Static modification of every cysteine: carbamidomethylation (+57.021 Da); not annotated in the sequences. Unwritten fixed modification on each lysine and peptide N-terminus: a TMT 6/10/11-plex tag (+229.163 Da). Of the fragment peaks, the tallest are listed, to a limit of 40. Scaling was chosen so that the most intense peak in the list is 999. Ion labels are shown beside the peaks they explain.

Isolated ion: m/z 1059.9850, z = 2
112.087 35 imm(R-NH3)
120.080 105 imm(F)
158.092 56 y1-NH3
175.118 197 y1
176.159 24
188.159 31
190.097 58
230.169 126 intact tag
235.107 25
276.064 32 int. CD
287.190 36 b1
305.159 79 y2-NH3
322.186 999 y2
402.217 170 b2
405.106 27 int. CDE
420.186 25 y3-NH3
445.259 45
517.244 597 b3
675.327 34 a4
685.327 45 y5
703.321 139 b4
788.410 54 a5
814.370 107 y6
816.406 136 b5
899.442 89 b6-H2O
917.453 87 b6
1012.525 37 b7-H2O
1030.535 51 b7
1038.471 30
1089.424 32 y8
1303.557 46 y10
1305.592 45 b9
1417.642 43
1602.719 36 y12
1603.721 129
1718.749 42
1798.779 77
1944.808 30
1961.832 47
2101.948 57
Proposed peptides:
1) GDDWLTICDETFDFR [high]
Modifications: only the fixed ones
Calculated monoisotopic mass: 2117.9567 Da
Matched intensity: 84%
Backbone bonds with an ion: 11 of 14
Source protein: Uncharacterized protein (NEMVEDRAFT_v1g217833, A7SUV6)
Location: 375-389
Stretches of unproven order: C8-D9, T11-D13

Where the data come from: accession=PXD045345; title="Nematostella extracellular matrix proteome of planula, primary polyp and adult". The sample derives from Nematostella vectensis. Experimental condition: material: decellularized mesoglea (extracellular matrix). Enzyme: trypsin. Spectra were acquired on Q Exactive.